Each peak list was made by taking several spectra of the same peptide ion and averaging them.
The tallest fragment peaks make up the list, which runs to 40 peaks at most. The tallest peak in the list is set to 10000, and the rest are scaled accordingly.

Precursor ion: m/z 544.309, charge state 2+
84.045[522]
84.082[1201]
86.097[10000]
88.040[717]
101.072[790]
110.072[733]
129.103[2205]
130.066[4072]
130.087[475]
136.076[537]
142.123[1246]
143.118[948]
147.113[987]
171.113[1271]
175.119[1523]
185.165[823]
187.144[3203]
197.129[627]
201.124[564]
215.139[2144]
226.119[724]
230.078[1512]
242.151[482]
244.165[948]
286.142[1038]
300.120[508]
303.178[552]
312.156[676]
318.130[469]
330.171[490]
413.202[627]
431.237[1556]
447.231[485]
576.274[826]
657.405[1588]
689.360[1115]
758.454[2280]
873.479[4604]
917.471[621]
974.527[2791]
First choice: ITDTLIQQR, 99%
PTMs: none
Molecular formula: C46H82N14O16
Calculated monoisotopic mass: 1086.6033 Da
Share of listed intensity explained: 59%
Order taken from the database: T4-I6
What each peak is: 84.045 -> imm(Q-NH3), 86.097 -> imm(L/I), 88.040 -> imm(D), 101.072 -> imm(Q), 175.119 -> y1, 187.144 -> a2, 197.129 -> b2-H2O, 215.139 -> b2, 242.151 -> IQ internal, 300.120 -> TDT-H2O internal, 303.178 -> y2, 312.156 -> b3-H2O, 318.130 -> TDT internal, 330.171 -> DTL internal, 413.202 -> b4-H2O, 431.237 -> y3, 758.454 -> y6, 873.479 -> y7, 974.527 -> y8

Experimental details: In terms of species, the sample is from Escherichia coli. These are HCD spectra.